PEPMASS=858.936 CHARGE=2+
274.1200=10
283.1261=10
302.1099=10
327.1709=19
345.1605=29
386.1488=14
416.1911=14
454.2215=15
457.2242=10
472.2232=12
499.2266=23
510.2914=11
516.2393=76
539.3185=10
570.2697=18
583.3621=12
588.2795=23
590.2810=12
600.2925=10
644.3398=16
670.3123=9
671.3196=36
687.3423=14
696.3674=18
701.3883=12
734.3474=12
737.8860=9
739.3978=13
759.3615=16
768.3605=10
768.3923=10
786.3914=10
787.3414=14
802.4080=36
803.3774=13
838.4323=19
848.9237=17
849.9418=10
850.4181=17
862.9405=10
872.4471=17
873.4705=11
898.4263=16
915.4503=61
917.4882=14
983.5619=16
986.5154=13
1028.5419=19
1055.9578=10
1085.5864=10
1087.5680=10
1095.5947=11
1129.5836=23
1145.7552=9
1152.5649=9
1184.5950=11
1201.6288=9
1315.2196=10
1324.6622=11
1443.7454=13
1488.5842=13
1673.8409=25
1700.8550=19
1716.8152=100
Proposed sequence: LC(cam)AATATILDK(carb)PEDR - 90%
Formula: C71H121N21O26S | Monoisotopic mass: 1715.8512 Da | Share of listed intensity explained: 42% | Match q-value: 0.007 | Protein's organism: Mus musculus | Measured neutral mass: 1715.857 Da | Order not fixed by the main ion series: L1-C2, T5-A6, L9-D10, P12-R15
Matched peaks: 274.1200 -> b(2), 345.1605 -> b(3), 416.1911 -> b(4), 499.2266 -> b(5)-H2O, 516.2393 -> y(4), 570.2697 -> b(6)-H2O, 588.2795 -> b(6), 670.3123 -> y(5)-NH3, 671.3196 -> b(7)-H2O, 687.3423 -> y(5), 802.4080 -> b(8), 849.9418 -> precursor-H2O++, 850.4181 -> precursor-NH3++, 898.4263 -> y(7)-NH3, 915.4503 -> y(7), 1028.5419 -> y(8), 1129.5836 -> y(9), 1184.5950 -> b(11)-NH3, 1201.6288 -> b(11), 1443.7454 -> y(13)

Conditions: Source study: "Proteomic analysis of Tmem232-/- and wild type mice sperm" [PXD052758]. This sample is of Mus musculus origin. Experimental condition: material: sperm from caudal epididymis; time: 8 weeks old; multiplexed genotypes: Tmem232 knockout and wild type. Protease: trypsin. The instrument in this experiment was timsTOF Pro. Peaks come from MaxQuant's processed lists, in which most multiply charged fragments are given as 1+.